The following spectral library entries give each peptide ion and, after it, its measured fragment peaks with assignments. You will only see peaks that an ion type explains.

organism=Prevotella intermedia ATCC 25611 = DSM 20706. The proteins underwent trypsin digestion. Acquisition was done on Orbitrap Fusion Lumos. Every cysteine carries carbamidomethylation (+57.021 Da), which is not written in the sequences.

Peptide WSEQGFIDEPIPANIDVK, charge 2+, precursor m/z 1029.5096
    ion at 1527.796, 10 <y14>
    ion at 1323.711, 12 <y12>
    ion at 1210.629, 29 <y11>
    ion at 1095.602, 13 <y10>
    ion at 1077.592, 9 <y10-H2O>
    ion at 966.561, 39 <y9>
    ion at 756.424, 100 <y7>
    ion at 739.397, 10 <y7-NH3>
    ion at 610.317, 10 <internal PANIDV>
    ion at 588.335, 11 <y5>
    ion at 531.220, 8 <b4>
    ion at 514.192, 8 <b4-NH3>
    ion at 511.250, 28 <internal PANID>
    ion at 474.292, 8 <y4>
    ion at 403.162, 6 <b3>
    ion at 396.223, 8 <internal IPAN>
    ion at 385.150, 14 <b3-H2O>
    ion at 361.208, 15 <y3>
    ion at 333.156, 6 <internal QGF>
    ion at 283.140, 15 <internal PAN>
    ion at 246.181, 10 <y2>
    ion at 159.091, 18 <imm. W>
    ion at 147.113, 7 <y1>
    ion at 120.080, 10 <imm. F>
Est. probability: 0.99